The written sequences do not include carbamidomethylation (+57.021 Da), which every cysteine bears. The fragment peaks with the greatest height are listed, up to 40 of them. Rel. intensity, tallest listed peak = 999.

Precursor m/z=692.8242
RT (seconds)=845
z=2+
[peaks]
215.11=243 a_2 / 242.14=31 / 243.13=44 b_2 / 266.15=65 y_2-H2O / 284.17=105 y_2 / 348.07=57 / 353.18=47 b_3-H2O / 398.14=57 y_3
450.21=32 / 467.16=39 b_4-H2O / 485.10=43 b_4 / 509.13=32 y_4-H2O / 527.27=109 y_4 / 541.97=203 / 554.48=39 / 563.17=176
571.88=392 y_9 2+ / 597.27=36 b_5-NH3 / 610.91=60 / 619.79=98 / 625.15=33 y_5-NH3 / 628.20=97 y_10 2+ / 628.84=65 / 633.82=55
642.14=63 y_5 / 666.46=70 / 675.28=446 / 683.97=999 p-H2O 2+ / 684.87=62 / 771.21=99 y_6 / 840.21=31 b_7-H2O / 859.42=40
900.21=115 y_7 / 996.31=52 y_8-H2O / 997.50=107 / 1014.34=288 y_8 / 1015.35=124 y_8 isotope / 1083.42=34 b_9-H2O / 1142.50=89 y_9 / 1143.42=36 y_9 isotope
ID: EIKNEEDENHK
Conf.: near certain
Close rivals: none found
Chemical formula: C56H89N17O24; Monoisotopic mass: 1383.6266 Da; Precursor mass error: +5.2 ppm; Backbone bonds with an ion: 9 of 10; Measured neutral mass: 1383.634 Da; Residues the ladder does not order: H10-K11

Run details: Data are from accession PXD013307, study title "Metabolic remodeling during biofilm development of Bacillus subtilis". The sample was obtained from Bacillus subtilis subsp. subtilis NCIB 3610 = ATCC 6051 = DSM 10. Sample conditions: strain: NCIB 3610; material: pellicle biofilm cells; time: 28 h. The peptides result from digestion with trypsin. Fragmentation technique: HCD. Fragments were measured at unit resolution, so match them within 0.5 m/z.